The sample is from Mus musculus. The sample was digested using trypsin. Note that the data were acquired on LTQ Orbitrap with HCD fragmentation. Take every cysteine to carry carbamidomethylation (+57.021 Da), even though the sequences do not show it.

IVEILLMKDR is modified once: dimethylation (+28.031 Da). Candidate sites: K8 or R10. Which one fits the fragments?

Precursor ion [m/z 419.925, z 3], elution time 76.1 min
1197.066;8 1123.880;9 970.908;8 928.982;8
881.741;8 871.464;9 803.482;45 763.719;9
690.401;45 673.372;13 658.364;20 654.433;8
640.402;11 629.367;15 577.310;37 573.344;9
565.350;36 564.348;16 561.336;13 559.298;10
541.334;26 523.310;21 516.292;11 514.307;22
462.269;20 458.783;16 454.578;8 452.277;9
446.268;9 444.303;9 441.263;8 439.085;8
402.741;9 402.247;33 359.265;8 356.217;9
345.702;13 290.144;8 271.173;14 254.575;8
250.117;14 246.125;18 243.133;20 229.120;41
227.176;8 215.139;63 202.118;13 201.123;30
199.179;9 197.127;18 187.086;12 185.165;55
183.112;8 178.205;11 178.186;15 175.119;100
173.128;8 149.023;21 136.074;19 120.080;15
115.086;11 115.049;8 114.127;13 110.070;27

A modification at K8 accounts for y1 at 175.119 and y2 at 290.144, whereas one at R10 does not. Site = K8; peptide = IVEILLMK[+28.0313]DR.

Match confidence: very likely
Fragment assignments:
y1 175.12
a2 185.17
y2 290.14
y5^2+ 345.70
internal-EIL 356.22
y6^2+ 402.25
y3 446.27
y7^2+ 458.78
y8-18^2+ 514.31
y8^2+ 523.31
y4-18 559.30
y4 577.31
y5-17 673.37
y5 690.40
y6 803.48